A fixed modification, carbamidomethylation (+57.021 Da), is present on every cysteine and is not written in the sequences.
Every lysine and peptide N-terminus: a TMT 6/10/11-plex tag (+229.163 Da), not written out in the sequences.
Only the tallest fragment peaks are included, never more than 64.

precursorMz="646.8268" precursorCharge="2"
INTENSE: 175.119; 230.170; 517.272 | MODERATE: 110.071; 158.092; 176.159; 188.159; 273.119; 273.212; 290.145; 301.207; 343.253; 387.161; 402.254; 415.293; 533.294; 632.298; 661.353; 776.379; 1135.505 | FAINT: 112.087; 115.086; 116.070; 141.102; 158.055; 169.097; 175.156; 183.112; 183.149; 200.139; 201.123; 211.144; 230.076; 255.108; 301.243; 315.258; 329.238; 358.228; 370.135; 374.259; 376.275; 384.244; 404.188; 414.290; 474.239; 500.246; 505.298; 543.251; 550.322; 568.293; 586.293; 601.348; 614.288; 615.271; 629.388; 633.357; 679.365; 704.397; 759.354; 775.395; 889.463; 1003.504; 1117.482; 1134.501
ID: ATMQN[+0.9840]LNDR
Posterior probability: 0.99
Modified residues: deamidation on N5 | Mass error: -0.2 ppm | Intensity explained: 69% | Backbone bonds with an ion: 8 of 8 | Neutral mass: 1291.639 Da | Order not shown by the fragments: none
Matched peaks: whole tag (230.170) | y1+ (175.119) | y4+ (517.272) | b5+ (776.379) | b2+ (402.254) | b1+ (301.207) | y2+ (290.145) | b3+ (533.294) | b4+ (661.353) | a1+ (273.212) | y1-NH3+ (158.092) | y2-NH3+ (273.119) | y5+ (632.298) | y3-NH3+ (387.161) | R-NH3 immonium (112.087) | y5-NH3+ (615.271) | a3+ (505.298) | a4+ (633.357) | a2+ (374.259) | y4-NH3+ (500.246) | int. ND (230.076) | b2-H2O+ (384.244) | y5-H2O+ (614.288) | b5-NH3+ (759.354) | y3+ (404.188) | b6+ (889.463) | b7+ (1003.504)

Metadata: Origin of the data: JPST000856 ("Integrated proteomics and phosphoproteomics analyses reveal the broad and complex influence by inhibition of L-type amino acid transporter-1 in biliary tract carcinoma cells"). Biological source: Homo sapiens. Four biliary tract cancer cell lines were treated with the LAT1-specific inhibitor JPH203 to examine changes in protein expression and phosphorylation signalling. Treated and control samples of each cell line were labelled with tandem mass tags and analysed as whole proteome and as IMAC-enriched phosphoproteome, each labelled set split into several fractions. Sample details: strain: KKU-213; material: biliary tract cancer cells; extract: whole proteome. For digestion, trypsin was used. Instrument of acquisition: Q Exactive.